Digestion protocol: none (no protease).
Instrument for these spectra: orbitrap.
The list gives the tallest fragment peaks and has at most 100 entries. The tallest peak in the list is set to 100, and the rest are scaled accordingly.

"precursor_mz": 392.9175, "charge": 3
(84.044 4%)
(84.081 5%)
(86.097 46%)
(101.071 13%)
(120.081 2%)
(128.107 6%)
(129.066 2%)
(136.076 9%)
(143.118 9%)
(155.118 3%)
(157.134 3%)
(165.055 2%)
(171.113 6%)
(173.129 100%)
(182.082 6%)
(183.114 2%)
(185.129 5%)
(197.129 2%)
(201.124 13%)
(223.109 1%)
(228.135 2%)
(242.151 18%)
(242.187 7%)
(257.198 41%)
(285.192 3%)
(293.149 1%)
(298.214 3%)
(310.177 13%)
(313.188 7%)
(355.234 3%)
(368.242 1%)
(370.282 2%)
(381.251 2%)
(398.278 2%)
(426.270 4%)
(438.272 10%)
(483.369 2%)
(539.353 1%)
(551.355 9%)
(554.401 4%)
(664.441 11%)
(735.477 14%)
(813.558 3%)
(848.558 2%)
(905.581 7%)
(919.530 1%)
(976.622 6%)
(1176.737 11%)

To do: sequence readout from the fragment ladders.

Precursor m/z 392.9175 at 3+ works out to 1175.731 Da neutral mass.

Starting from water plus a proton (19.018), the y series reads from the C-terminus:
y1 182.082: +163.064 = Y
y2 310.177: +128.095 = K
y3 438.272: +128.095 = K
y4 551.355: +113.083 = L/I
y5 664.441: +113.086 = L/I
y6 735.477: +71.036 = A
y7 848.558: +113.081 = L/I
y8 905.581: +57.023 = G
y9 976.622: +71.041 = A
What is left from the last y ion to MH+: 200.12 = tentatively L/I + S, or T + V, order unknown

Together the steps give (200.12 Da)AGLALLKKY, with each open stretch written as its mass. I and L are not distinguished.

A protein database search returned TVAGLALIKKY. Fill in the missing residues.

200.12 = TV (calculated 200.116)
Its calculated mass is 1175.728 Da, and the precursor gives 1175.731.

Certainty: 99%
Ion assignments: imm K-NH3 84.08 | imm L/I 86.10 | int(AG-CO) 101.07 | int(AG) 129.07 | imm Y 136.08 | int(VA-CO) 143.12 | int(LA-CO) 157.13 | int(VA) 171.11 | a2 173.13 | y1 182.08 | b2-H2O 183.11 | int(LA) 185.13 | b2 201.12 | int(VAG) 228.14 | int(AGL) 242.15 | int(IK) 242.19 | int(KK) 257.20 | y2-NH3 293.15 | int(LAL) 298.21 | y2 310.18 | int(AGLA) 313.19 | int(GLAL) 355.23 | y6++ 368.24 | int(IKK) 370.28 | y3 438.27 | int(LIKK) 483.37 | y4 551.36 | y5 664.44 | y6 735.48 | y7 848.56 | y8 905.58 | y9 976.62 | parent 1176.74